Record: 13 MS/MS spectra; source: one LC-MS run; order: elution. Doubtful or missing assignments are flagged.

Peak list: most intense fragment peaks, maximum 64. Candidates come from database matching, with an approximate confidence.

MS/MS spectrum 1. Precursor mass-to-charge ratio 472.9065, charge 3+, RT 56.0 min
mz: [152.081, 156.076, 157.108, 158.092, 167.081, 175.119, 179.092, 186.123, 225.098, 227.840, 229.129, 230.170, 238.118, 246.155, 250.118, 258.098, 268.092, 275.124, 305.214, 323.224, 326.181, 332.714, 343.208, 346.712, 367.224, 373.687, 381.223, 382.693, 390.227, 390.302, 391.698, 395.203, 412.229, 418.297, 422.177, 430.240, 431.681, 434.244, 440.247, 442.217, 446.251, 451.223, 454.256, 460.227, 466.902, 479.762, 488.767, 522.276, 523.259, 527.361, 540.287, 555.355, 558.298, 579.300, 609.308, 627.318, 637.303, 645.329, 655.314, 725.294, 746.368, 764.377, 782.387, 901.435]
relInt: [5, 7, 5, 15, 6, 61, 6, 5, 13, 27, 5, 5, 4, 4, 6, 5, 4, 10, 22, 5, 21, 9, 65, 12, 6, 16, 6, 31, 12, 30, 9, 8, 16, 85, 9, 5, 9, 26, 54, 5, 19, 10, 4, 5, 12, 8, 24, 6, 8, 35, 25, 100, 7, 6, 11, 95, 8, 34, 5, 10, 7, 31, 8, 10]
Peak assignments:
ion	m/z
y1	175.12
y2	246.16
y3	343.21
y6	725.29
y7++	431.68
b1	418.30
b2	555.36
b3++	346.71
b4++	390.23
b5++	454.26
y1-H2O	157.11
y1-NH3	158.09
y2-NH3	229.13
y3-NH3	326.18
y4-H3PO4	412.23
y5-H3PO4	540.29
y6-H3PO4	627.32
y7-H3PO4	764.38
y7-H3PO4++	382.69
y8-H3PO4	901.44
y8-H3PO4++	451.22
b4-H2O++	381.22
b6-H3PO4++	488.77
a1	390.30
a2	527.36
precursor-H3PO4+++	440.25
precursor-H2O+++	466.90
HS internal	225.10
HH internal	275.12
cleaved tag	305.21
Possible peptides:
1) (tmtpro)-LHHSQS(ph)PAR, 75%
2) (tmtpro)-LHHS(ph)QSPAR, 20%
Localization is not certain.
Precursor neutral mass: 1415.698 Da

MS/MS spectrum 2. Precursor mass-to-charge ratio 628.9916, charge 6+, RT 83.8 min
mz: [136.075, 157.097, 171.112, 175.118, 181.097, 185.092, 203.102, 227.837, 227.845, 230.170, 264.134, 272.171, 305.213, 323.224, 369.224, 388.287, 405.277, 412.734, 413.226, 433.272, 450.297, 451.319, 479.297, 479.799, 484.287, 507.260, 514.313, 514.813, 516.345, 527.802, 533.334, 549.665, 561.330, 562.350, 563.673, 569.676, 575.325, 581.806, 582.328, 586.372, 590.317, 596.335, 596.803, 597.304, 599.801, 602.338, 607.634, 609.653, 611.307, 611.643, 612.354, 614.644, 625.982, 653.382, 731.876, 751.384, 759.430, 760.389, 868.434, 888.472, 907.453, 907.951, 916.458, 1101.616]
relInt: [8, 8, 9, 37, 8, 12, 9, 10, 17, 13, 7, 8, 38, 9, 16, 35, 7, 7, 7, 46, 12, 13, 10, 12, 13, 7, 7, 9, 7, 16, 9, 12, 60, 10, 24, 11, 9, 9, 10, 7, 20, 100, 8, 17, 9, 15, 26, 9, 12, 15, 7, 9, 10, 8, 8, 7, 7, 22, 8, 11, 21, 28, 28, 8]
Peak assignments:
ion	m/z
y1	175.12
y2	272.17
y5	653.38
y10++	590.32
y13++	731.88
y14++	760.39
y14+++	507.26
y17++	916.46
y17+++	611.31
b1	433.27
b2	561.33
b4	759.43
y10-NH3++	581.81
y14-H2O++	751.38
y17-H2O++	907.45
y17-NH3++	907.95
a1	405.28
a2	533.33
precursor-H2O^6	625.98
cleaved tag	305.21
y17+++ isotope	611.64
Possible peptides:
1) (tmtpro)-QQPTTEGGDGETK(tmtpro)PSQGPADGSRPEPQRPR, 90%
Chemical formula: C144[13C]14H256N46[15N]4O56 | Precursor neutral mass: 3767.906 Da

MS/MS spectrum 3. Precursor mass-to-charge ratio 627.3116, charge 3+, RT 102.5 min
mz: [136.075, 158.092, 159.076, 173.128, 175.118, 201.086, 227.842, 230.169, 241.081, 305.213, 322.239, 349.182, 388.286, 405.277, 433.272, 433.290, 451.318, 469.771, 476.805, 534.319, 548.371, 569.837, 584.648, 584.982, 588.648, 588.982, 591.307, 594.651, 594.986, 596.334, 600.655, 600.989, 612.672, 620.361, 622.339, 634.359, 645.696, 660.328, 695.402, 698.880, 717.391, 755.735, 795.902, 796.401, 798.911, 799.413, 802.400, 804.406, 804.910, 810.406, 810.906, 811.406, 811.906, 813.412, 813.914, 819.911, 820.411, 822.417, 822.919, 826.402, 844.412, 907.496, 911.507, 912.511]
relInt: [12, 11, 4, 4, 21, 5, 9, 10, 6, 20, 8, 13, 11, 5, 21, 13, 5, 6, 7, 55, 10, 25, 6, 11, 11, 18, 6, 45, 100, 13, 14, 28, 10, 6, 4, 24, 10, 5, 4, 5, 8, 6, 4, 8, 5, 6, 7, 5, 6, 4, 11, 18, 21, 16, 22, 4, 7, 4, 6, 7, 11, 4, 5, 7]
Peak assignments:
ion	m/z
y1	175.12
y3	349.18
y5	591.31
b1	433.27
b2	596.33
b3	695.40
b5++	469.77
y1-NH3	158.09
y6-H3PO4	660.33
y8-H3PO4	844.41
b10-H3PO4++	717.39
a1	405.28
precursor-H3PO4+++	594.65
imm Y	136.08
cleaved tag	305.21
Possible peptides:
1) (tmtpro)-QYVSRPSS(ph)LESSR, 85%
2) (tmtpro)-QYVSRPS(ph)SLESSR, 10%
Localization is not certain.
Chemical formula: C70[13C]7H128N21[15N]2O29P | Precursor neutral mass: 1878.913 Da

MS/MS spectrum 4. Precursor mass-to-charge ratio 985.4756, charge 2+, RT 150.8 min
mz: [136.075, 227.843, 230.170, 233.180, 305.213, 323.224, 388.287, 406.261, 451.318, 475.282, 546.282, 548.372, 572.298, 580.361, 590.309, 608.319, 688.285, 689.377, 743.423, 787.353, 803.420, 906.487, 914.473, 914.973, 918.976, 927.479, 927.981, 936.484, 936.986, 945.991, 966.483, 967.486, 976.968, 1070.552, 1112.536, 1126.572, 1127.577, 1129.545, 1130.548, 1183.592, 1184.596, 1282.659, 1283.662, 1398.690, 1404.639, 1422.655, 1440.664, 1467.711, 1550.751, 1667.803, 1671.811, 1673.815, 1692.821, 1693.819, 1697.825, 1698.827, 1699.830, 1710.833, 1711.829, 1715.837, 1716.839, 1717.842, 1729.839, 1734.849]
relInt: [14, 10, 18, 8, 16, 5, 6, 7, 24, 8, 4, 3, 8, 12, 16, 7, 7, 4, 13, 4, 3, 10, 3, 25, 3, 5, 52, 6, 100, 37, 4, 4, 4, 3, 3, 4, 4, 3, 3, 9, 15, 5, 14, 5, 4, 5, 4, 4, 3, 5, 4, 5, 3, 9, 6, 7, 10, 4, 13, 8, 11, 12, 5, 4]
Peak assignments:
ion	m/z
y1	451.32
y2	580.36
y3	743.42
y4	906.49
y6	1126.57
y7	1183.59
y8	1282.66
b1	406.26
b3	688.29
b4	787.35
b2-H3PO4	475.28
b3-H3PO4	590.31
b4-H3PO4	689.38
b6-H3PO4	803.42
b7-H3PO4	966.48
b8-H3PO4	1129.55
precursor-H3PO4++	936.48
precursor-NH3++	976.97
imm Y	136.08
cleaved tag	305.21
b7-H3PO4 isotope	967.49
y6 isotope	1127.58
b8-H3PO4 isotope	1130.55
Possible peptides:
1) (tmtpro)-TS(ph)DVGGYYYEK(tmtpro), 98%
Chemical formula: C74[13C]14H131N14[15N]4O30P | Precursor neutral mass: 1968.937 Da

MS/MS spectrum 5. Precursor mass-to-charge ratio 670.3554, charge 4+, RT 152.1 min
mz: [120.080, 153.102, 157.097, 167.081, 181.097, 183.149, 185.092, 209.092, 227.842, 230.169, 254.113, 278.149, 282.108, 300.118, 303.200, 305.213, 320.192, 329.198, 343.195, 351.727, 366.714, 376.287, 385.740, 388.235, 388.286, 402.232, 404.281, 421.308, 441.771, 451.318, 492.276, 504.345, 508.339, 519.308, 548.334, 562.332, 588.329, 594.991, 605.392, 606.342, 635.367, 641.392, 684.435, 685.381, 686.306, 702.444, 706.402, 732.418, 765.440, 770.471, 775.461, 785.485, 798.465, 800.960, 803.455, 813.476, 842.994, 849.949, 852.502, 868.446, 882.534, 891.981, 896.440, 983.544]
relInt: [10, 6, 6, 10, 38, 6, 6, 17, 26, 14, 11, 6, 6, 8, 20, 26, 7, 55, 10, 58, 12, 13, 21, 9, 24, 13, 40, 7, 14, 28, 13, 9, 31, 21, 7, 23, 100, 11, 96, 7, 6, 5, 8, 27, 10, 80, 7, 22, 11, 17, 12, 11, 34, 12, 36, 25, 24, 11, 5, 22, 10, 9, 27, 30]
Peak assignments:
ion	m/z
y1	451.32
y2	508.34
y3	605.39
y3++	303.20
y4	702.44
y4++	351.73
y11++	891.98
y11+++	594.99
b1	404.28
b2	519.31
b3	686.31
b5	896.44
b10++	849.95
y4-H2O	684.44
y5-H3PO4	785.49
y6-H3PO4	882.53
y6-H3PO4++	441.77
y11-H3PO4++	842.99
b3-H3PO4	588.33
b4-H3PO4	685.38
b5-H3PO4	798.47
b9-H3PO4++	765.44
b10-H3PO4++	800.96
a1	376.29
a5	868.45
PS-CO internal	157.10
PS-H2O internal	167.08
PS internal	185.09
PSD-H2O internal	282.11
PSD internal	300.12
K(tmtpro)A internal	504.35
DK(tmtpro) internal	548.33
SDK(tmtpro) internal	635.37
SDK(tmtpro)A internal	706.40
PSDK(tmtpro) internal	732.42
PSDK(tmtpro)A internal	803.46
cleaved tag	305.21
Possible peptides:
1) (tmtpro)-VDS(ph)PLPSDK(tmtpro)APT(ph)PPGK(tmtpro), 99%
Chemical formula: C95[13C]21H193N21[15N]6O39P2 | Precursor neutral mass: 2677.392 Da

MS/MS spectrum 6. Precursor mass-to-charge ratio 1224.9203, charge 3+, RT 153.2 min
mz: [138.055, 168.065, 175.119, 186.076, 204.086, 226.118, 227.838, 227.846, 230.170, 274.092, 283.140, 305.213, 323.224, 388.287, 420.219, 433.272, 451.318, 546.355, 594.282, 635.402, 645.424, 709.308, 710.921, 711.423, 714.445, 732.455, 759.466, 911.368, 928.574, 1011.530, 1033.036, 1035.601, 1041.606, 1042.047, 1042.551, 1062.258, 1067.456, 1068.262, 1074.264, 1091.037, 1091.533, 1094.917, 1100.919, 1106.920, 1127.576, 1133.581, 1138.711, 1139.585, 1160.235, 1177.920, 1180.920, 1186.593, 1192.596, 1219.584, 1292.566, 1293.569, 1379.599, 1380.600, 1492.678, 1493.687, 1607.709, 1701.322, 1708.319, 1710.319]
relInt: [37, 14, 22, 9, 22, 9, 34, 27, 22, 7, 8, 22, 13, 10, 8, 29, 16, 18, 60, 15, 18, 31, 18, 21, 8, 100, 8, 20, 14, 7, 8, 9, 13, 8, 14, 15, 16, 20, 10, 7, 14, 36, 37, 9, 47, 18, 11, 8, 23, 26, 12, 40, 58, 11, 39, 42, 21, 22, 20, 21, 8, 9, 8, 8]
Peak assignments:
ion	m/z
y1	175.12
y4	420.22
y6	594.28
y7	709.31
y9	911.37
y11	1067.46
y13	1292.57
y14	1379.60
y15	1492.68
y16	1607.71
b1	433.27
b2	546.36
b3	645.42
b4	759.47
b7++	710.92
b13++	1091.04
b13-H3PO4++	1042.05
PQG internal	283.14
cleaved tag	305.21
b7++ isotope	711.42
b13-H3PO4++ isotope	1042.55
b13++ isotope	1091.53
y13 isotope	1293.57
y14 isotope	1380.60
y15 isotope	1493.69
Possible peptides:
1) (tmtpro)-QLVNNK(tmtpro)DTTS(ph)FEDISPQGVSDDSSTGSR, 40%
2) (tmtpro)-QLVNNK(tmtpro)DT(ph)TSFEDISPQGVSDDSSTGSR, 30%
3) (tmtpro)-QLVNNK(tmtpro)DTT(ph)SFEDISPQGVSDDSSTGSR, 25%
Localization is not certain.
Precursor neutral mass: 3671.739 Da

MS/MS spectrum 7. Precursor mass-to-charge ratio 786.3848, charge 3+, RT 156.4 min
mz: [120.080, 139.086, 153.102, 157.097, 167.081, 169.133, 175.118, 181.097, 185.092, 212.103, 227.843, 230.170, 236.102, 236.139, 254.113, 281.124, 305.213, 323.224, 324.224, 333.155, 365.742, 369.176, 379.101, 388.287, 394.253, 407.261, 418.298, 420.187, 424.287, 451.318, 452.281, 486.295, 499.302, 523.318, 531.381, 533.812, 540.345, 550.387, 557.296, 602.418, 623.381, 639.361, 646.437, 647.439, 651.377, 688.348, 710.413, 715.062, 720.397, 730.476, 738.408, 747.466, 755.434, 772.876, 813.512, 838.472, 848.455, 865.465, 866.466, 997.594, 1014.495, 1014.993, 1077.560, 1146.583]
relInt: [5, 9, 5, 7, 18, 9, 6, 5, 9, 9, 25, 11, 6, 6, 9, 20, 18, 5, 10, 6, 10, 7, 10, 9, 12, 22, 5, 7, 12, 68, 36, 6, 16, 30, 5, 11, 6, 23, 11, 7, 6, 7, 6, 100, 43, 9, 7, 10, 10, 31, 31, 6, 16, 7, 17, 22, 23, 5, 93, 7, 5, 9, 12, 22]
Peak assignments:
ion	m/z
y1	451.32
y2	550.39
y3	647.44
y3++	324.22
y7++	557.30
b1	452.28
b2	523.32
b3	651.38
b4	738.41
b5	866.47
b7	1077.56
y4-H3PO4	730.48
y4-H3PO4++	365.74
b4-H2O	720.40
b5-H2O	848.46
b8-H3PO4	1146.58
a1	424.29
a3	623.38
a4	710.41
a5	838.47
PS-CO internal	157.10
PS-H2O internal	167.08
PS internal	185.09
PN internal	212.10
PNS(ph) internal	379.10
imm F	120.08
cleaved tag	305.21
Possible peptides:
1) (tmtpro)-FAQSQPNS(ph)PSTT(ph)PVK(tmtpro), 90%
Chemical formula: C85[13C]14H161N21[15N]4O36P2 | Precursor neutral mass: 2356.133 Da

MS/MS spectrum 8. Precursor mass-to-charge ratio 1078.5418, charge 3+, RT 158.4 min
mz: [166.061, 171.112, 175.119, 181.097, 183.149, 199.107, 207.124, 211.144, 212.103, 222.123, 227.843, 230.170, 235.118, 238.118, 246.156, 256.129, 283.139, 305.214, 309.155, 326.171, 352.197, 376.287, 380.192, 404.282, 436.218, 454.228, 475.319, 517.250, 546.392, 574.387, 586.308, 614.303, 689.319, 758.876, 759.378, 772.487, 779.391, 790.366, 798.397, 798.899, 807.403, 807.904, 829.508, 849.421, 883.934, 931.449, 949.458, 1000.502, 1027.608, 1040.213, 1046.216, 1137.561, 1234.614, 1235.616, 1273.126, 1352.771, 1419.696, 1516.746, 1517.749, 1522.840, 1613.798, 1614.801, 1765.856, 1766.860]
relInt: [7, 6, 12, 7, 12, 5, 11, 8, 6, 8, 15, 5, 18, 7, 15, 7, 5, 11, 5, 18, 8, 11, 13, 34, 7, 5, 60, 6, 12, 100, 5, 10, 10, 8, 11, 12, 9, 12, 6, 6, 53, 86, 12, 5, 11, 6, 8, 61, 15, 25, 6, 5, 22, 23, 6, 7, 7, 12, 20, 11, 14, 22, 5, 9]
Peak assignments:
ion	m/z
y1	175.12
y2	246.16
y6	689.32
y7	790.37
y9	1000.50
y10	1137.56
y11	1234.61
y14	1419.70
y15	1516.75
y15++	758.88
y16	1613.80
y16++	807.40
b1	404.28
b2	475.32
b3	574.39
b5	772.49
b6	829.51
b8	1027.61
b11	1352.77
y16-H2O++	798.40
b13-H3PO4	1522.84
a1	376.29
a3	546.39
AV internal	171.11
PT-H2O internal	181.10
PL-CO internal	183.15
PT internal	199.11
PH-CO internal	207.12
PL internal	211.14
PGG internal	212.10
PH internal	235.12
PTG-H2O internal	238.12
PTG internal	256.13
PGGA internal	283.14
PPGG internal	309.16
PLD internal	326.17
PPGGA internal	380.19
PTGPT internal	454.23
PGGAPH internal	517.25
cleaved tag	305.21
y15++ isotope	759.38
y16-H2O++ isotope	798.90
y16++ isotope	807.90
y11 isotope	1235.62
y15 isotope	1517.75
y16 isotope	1614.80
Possible peptides:
1) (tmtpro)-VAVPTGPTPLDST(ph)PPGGAPHPLTGQEEAR, 75%
2) (tmtpro)-VAVPTGPTPLDS(ph)TPPGGAPHPLTGQEEAR, 20%
Localization is not certain.
Precursor neutral mass: 3232.604 Da

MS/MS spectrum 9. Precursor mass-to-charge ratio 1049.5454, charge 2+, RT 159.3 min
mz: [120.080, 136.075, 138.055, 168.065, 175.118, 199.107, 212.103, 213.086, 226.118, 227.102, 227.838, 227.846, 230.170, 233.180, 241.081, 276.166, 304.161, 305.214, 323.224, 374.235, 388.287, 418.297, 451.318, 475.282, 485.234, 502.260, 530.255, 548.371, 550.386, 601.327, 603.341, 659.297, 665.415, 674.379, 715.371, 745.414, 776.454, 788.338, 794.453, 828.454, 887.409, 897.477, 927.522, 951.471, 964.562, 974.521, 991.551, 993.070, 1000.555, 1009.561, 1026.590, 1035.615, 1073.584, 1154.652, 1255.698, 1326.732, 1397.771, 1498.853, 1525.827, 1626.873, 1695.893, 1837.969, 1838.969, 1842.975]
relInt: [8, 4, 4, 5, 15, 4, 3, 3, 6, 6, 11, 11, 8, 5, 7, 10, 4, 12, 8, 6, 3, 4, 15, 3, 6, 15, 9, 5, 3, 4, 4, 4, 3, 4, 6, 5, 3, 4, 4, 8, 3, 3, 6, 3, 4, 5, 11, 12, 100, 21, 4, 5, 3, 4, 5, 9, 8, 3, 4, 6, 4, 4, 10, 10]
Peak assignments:
ion	m/z
y1	175.12
y2	276.17
y4	502.26
y5	601.33
y6	715.37
y7	828.45
y8	927.52
y9	1026.59
y10	1154.65
y11	1255.70
y12	1326.73
y13	1397.77
y14	1525.83
y15	1626.87
y4-NH3	485.23
y9-NH3	1009.56
b2-H3PO4	475.28
b3-H3PO4	603.34
b4-H3PO4	674.38
b5-H3PO4	745.41
b7-H3PO4	974.52
b8-H3PO4	1073.58
b12-H3PO4	1498.85
precursor-H3PO4++	1000.56
PE-CO internal	199.11
PE internal	227.10
cleaved tag	305.21
Possible peptides:
1) (tmtpro)-S(ph)TQAATQVVLNVPETR, 98%
Chemical formula: C80[13C]7H150N23[15N]2O32P | Precursor neutral mass: 2097.076 Da

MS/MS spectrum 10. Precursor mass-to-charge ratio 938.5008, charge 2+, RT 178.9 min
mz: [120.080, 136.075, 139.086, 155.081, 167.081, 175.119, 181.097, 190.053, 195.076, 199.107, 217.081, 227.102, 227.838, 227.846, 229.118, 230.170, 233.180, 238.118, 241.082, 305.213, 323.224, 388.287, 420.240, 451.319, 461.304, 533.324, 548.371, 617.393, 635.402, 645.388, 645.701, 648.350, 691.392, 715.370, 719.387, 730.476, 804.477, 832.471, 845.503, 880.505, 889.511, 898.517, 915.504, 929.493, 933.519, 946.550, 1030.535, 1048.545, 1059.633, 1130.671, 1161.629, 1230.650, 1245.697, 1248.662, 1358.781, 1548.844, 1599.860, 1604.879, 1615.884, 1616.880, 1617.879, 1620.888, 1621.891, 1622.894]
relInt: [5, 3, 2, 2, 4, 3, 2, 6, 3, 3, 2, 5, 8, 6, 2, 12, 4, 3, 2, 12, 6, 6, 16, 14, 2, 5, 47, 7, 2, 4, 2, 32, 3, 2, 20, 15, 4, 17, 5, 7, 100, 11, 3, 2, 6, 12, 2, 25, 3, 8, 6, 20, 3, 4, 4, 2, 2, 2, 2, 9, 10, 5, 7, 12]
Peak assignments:
ion	m/z
y1	451.32
y2	548.37
y3	715.37
b1	420.24
b2	533.32
b3	648.35
b4	719.39
b5	832.47
b6	933.52
b7	1048.55
b8	1161.63
y3-H3PO4	617.39
y4-H3PO4	730.48
y5-H3PO4	845.50
y6-H3PO4	946.55
y7-H3PO4	1059.63
y8-H3PO4	1130.67
y9-H3PO4	1245.70
y10-H3PO4	1358.78
b6-H2O	915.50
b7-H2O	1030.54
b9-H3PO4	1230.65
a4	691.39
a5	804.48
precursor-H3PO4++	889.51
precursor-H2O++	929.49
TD internal	217.08
LD internal	229.12
cleaved tag	305.21
Possible peptides:
1) (tmtpro)-DLDAITDIS(ph)PK(tmtpro), 99%
Chemical formula: C67[13C]14H137N14[15N]4O29P | Precursor neutral mass: 1874.987 Da

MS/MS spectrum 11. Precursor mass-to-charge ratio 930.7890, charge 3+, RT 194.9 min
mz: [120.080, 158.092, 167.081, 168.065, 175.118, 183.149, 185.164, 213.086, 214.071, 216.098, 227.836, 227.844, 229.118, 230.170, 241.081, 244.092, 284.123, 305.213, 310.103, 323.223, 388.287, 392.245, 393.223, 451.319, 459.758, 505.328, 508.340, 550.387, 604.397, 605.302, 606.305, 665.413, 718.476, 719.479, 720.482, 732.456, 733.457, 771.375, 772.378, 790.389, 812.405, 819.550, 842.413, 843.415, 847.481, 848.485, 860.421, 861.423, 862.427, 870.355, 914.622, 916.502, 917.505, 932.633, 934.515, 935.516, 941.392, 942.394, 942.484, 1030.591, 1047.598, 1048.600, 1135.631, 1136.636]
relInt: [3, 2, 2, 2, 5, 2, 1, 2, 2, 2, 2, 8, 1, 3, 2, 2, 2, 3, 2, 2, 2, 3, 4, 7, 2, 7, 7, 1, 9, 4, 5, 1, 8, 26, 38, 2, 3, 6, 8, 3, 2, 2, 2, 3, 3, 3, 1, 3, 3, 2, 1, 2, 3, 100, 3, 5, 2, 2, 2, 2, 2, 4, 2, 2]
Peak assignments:
ion	m/z
y1	175.12
y3	393.22
y5	605.30
b1	392.25
b2	505.33
b3	604.40
b4	732.46
b5	847.48
b6	934.52
b7	1047.60
y1-NH3	158.09
y7-H3PO4	771.38
y8-H3PO4	842.41
b6-H2O	916.50
imm F	120.08
cleaved tag	305.21
b5 isotope	848.49
Possible peptides:
1) (tmtpro)-SLVQDSLSTNSSDLVAPS(ph)PDAFR, 60%
2) (tmtpro)-SLVQDSLSTNSS(ph)DLVAPSPDAFR, 15%
3) (tmtpro)-SLVQDSLS(ph)TNSSDLVAPSPDAFR, 10%
4) (tmtpro)-SLVQDSLSTNS(ph)SDLVAPSPDAFR, 10%
Localization is not certain.
Precursor neutral mass: 2789.345 Da

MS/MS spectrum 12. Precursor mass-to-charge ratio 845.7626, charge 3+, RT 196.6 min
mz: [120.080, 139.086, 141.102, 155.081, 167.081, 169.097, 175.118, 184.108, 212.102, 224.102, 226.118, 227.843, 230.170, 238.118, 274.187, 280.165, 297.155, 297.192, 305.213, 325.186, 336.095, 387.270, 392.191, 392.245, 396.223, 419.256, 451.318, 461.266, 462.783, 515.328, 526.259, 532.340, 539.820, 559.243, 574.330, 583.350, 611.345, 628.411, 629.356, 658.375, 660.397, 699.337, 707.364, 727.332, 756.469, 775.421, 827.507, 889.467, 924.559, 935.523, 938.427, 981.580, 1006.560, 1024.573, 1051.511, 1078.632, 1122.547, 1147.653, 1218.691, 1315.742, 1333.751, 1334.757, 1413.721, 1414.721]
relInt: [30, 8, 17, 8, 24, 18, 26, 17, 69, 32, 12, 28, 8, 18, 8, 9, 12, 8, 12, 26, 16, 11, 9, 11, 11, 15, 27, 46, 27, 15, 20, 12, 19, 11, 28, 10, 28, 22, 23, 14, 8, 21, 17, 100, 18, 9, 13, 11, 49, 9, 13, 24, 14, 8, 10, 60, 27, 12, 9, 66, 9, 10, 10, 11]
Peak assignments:
ion	m/z
y1	175.12
y2	274.19
y3	387.27
y4	515.33
y5	628.41
y6	756.47
y7	827.51
y8	924.56
y8++	462.78
y9	981.58
y10	1078.63
y10++	539.82
y13	1413.72
y13++	707.36
b1	392.25
b2	559.24
b4	727.33
b6	938.43
b7	1051.51
b8	1122.55
y11-H3PO4	1147.65
y11-H3PO4++	574.33
y12-H3PO4	1218.69
y13-H3PO4	1315.74
y13-H3PO4++	658.38
b2-H3PO4	461.27
b4-H3PO4	629.36
b8-H3PO4	1024.57
a4	699.34
PA-CO internal	141.10
PG internal	155.08
PA internal	169.10
PN-CO internal	184.11
PN internal	212.10
GPA internal	226.12
PAQ internal	297.16
PNL internal	325.19
S(ph)PA internal	336.10
APNL internal	396.22
cleaved tag	305.21
y13 isotope	1414.72
Possible peptides:
1) (tmtpro)-SS(ph)PAPNLAPAS(ph)PGPAQLQLVR, 98%
Chemical formula: C99[13C]7H178N28[15N]2O37P2 | Precursor neutral mass: 2534.266 Da

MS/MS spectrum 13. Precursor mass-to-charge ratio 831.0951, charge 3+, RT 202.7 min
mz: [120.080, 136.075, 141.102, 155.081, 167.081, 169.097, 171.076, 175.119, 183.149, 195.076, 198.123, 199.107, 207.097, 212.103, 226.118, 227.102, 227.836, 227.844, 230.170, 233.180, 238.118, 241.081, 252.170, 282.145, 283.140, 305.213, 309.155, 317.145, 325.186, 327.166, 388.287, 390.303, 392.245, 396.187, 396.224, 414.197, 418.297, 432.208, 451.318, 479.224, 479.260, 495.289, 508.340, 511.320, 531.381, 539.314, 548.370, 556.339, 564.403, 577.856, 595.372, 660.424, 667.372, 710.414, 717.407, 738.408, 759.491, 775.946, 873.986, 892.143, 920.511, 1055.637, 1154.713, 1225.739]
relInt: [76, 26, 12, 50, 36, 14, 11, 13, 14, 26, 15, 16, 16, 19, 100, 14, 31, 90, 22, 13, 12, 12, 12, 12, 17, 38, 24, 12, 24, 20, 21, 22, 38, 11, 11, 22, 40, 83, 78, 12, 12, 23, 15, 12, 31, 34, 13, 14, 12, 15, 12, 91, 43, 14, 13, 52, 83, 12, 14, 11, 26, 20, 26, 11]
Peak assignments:
ion	m/z
y2	207.10
y5	432.21
b1	418.30
b2	531.38
b3	660.42
b4	759.49
b7	1055.64
b8	1154.71
b9	1225.74
y4-H2O	317.15
y5-H2O	414.20
a1	390.30
PGA internal	226.12
PQV internal	325.19
PGAT internal	327.17
VAPQ internal	396.22
cleaved tag	305.21
Possible peptides:
1) (tmtpro)-IIEVAPQVATQNVNPT(ph)PGATS, 55%
2) (tmtpro)-IIEVAPQVAT(ph)QNVNPTPGATS, 35%
Localization is not certain.
Precursor neutral mass: 2490.263 Da

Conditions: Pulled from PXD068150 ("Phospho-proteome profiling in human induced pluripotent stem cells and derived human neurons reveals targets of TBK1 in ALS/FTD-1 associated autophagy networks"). The biological material was derived from Homo sapiens. Sample details: method: TMTpro 18-plex, Orbitrap HCD MS2. Digestion enzyme: trypsin. The technique used to fragment the peptides was HCD.